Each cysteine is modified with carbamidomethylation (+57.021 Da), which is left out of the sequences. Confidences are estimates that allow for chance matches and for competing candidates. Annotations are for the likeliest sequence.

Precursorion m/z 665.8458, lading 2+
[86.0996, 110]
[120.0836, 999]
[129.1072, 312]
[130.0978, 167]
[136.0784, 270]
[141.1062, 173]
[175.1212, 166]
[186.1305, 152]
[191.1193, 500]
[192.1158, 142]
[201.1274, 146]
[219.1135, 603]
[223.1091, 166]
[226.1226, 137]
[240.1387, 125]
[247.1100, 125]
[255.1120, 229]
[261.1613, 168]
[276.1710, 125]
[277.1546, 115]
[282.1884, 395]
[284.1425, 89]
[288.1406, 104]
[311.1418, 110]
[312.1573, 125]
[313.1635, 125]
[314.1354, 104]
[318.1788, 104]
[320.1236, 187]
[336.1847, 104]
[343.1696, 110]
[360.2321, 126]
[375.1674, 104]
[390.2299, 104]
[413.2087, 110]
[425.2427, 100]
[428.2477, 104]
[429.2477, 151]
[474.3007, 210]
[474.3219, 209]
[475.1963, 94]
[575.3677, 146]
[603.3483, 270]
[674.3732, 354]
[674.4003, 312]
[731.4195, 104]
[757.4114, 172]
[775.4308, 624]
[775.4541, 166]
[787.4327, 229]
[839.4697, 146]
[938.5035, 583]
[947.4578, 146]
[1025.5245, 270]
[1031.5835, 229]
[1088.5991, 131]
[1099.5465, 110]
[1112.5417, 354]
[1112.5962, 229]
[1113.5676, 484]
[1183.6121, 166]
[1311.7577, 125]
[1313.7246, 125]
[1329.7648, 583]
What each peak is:
175.1212  y1+
474.3007  y4+
603.3483  y5+
674.3732  y6+
775.4308  y7+
938.5035  y8+
1025.5245  y9+
1112.5417  y10+
1183.6121  y11+
219.1135  b2+
757.4114  y7-H2O+
375.1674  b4-H2O+
191.1193  a2+
120.0836  F immonium
136.0784  Y immonium
Peptide candidates:
1. FASSYTAESLVR | 90%
Mods: none
Monoisotopic mass: 1329.6565 Da
Share of listed intensity explained: 41%
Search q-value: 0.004
Stretches of unproven order: S9-V11

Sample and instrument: Sampled organism(s): Schistosoma haematobium. Recorded for this sample: run type: fraction series; strain: Egyptian strain; extract: OFFGEL fraction, trypsin digest; fraction: 10. Protease: trypsin. Measured on TripleTOF 5600.